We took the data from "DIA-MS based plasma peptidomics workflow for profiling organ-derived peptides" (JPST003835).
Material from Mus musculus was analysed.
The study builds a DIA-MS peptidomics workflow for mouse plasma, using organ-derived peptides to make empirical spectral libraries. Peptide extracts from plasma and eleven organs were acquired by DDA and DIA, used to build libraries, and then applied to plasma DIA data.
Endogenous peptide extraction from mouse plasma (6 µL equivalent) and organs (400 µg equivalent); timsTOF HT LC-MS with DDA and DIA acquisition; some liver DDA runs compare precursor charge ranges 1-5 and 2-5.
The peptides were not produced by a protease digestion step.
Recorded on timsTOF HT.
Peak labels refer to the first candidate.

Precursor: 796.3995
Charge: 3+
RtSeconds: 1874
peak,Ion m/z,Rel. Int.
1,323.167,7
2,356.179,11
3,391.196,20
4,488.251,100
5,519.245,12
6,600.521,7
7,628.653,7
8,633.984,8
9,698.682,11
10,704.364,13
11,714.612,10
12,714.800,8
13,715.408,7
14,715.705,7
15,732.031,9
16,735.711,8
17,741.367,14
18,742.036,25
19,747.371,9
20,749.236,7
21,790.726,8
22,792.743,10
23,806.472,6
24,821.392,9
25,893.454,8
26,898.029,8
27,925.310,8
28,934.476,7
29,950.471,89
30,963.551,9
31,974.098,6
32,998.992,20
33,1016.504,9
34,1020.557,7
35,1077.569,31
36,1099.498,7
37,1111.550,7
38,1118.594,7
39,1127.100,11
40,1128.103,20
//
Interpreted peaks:
391.196 y3
488.251 y4
821.392 y14 2+
1016.504 y17 2+
715.705 y18 3+
356.179 b3
519.245 b4
950.471 b16 2+
998.992 b17 2+
1111.550 b19 2+
1099.498 y9-NH3
790.726 precursor-NH3 3+
Putative peptide: (+42.01)-AELYVKPGNKERGWNDPPQF
ID confidence: highly likely, 90%
Competing matches: nothing close
Elemental formula: C109H159N29O32 | Bonds covered: 7 of 19 | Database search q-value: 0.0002 | Measured neutral mass: 2386.177 Da | Order taken from the database: A1-E2, V5-K6, P7-D16, P18-Q19